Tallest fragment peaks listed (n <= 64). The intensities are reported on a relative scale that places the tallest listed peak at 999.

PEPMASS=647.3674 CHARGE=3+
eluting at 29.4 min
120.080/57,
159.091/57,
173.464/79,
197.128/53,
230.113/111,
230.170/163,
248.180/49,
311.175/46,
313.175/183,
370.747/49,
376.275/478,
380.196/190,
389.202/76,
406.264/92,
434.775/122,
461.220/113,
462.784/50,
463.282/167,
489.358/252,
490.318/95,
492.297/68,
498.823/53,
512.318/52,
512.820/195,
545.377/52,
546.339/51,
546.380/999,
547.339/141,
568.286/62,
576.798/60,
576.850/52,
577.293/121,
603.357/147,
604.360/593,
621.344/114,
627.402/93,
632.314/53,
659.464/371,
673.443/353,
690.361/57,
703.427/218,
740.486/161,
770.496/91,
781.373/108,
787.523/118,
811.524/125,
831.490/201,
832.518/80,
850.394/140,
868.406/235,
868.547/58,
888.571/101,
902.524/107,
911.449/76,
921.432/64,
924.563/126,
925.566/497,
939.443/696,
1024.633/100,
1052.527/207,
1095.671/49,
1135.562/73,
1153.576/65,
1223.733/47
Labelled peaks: 230.113 is int TQ, 230.170 is intact tag, 376.275 is y1, 489.358 is y2, 492.297 is b2, 546.380 is y3, 621.344 is b3, 659.464 is y4, 770.496 is y5-17, 781.373 is b4, 787.523 is y5, 850.394 is b5-18, 868.406 is b5, 888.571 is y6, 911.449 is a6, 921.432 is b6-18, 939.443 is b6, 1052.527 is b7, 1135.562 is b8-18, 1153.576 is b8
Best hit: [+229.1629]-YVEC[+57.0215]SALTQLGLK[+229.1629]
Assignment confidence: 99%
Chemical formula: C81[13C]8H148N18[15N]2O25S | Matched intensity: 46% | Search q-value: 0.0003 | Protein: GTPase rac-like protein (CTHT_0013050, G0S1B9) | Protein positions: 158-170 | Protein's organism: Chaetomium thermophilum | Neutral mass: 1939.080 Da | Residues whose order the peaks leave open: Y1-V2

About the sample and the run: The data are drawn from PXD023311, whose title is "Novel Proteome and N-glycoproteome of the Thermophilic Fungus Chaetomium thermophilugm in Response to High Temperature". Material from Thermochaetoides thermophila was analysed. Conditions of this sample: strain: CGMCC 3.17990; material: mycelium; medium: CCM medium; time: 3 days growth; temperature: 30, 50 and 55 °C mixed in one TMT set; fraction: 17. Digest: trypsin. The peptide ions were fragmented by HCD; the mass spectrometer was Q Exactive Plus.